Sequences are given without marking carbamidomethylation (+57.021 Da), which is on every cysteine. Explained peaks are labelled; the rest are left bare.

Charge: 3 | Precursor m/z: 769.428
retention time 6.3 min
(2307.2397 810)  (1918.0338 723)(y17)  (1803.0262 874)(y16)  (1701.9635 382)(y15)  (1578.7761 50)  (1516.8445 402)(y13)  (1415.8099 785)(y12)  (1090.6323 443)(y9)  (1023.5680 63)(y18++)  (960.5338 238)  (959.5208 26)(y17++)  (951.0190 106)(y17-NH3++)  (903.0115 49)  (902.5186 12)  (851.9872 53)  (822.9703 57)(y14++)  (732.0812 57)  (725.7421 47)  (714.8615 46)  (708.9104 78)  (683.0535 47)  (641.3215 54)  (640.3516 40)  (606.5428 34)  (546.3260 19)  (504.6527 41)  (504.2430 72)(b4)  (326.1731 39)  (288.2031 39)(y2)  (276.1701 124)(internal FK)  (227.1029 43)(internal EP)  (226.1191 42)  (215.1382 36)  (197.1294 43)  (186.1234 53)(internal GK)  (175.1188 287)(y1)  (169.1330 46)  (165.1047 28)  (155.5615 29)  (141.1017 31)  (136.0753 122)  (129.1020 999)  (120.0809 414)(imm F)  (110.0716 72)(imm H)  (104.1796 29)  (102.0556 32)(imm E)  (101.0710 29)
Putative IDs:
  [+42.0106]-AFKDTGKTPVEPEVAIHRIR 99%
Calculated monoisotopic mass: 2305.2543 Da
Organism: Mus musculus

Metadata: The sample comes from Mus musculus. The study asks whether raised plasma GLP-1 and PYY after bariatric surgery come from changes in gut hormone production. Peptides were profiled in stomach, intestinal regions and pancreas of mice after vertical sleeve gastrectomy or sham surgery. The sample: extract: 80% acetonitrile supernatant, HLB solid phase extraction, reduced and alkylated peptides. No enzymatic digestion preceded the measurement of these peptides. Measured on Q Exactive.